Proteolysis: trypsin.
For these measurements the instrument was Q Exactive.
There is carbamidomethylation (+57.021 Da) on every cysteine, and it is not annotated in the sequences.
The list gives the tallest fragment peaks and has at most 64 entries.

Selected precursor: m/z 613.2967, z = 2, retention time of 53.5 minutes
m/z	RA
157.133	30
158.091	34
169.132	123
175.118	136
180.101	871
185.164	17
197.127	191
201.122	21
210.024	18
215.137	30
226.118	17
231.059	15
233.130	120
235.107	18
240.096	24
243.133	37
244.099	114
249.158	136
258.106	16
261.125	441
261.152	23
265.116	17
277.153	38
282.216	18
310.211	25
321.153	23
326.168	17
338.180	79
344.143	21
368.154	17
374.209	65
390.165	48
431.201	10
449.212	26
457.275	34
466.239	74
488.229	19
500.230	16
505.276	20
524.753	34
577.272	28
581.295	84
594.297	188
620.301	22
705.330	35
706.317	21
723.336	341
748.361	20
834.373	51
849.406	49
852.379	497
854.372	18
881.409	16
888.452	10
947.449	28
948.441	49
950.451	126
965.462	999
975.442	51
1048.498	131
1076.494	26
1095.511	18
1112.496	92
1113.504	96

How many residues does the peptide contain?
Number of residues: 9.

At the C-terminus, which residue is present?
Arginine (R).

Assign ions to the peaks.
175.118 y(1)
338.180 y(2)
466.239 y(3)
594.297 y(4)
723.336 y(5)
852.379 y(6)
965.462 y(7)
1112.496 y(8)
261.125 b(2)
374.209 b(3)
158.091 y(1)-NH3
321.153 y(2)-NH3
449.212 y(3)-NH3
577.272 y(4)-NH3
705.330 y(5)-H2O
706.317 y(5)-NH3
834.373 y(6)-H2O
947.449 y(7)-H2O
948.441 y(7)-NH3
1048.498 y(8)-CH4SO
197.127 b(2)-CH4SO
310.211 b(3)-CH4SO
233.130 a(2)
581.295 precursor-CH4SO^2
215.137 internal LE-CO
240.096 internal EQ-H2O
243.133 internal LE
258.106 internal EQ
390.165 internal M[Oxidation]LE
500.230 internal LEEQ
1113.504 y(8) isotope

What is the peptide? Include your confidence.
IM[Oxidation]LEEQQYR
Estimated probability: 99%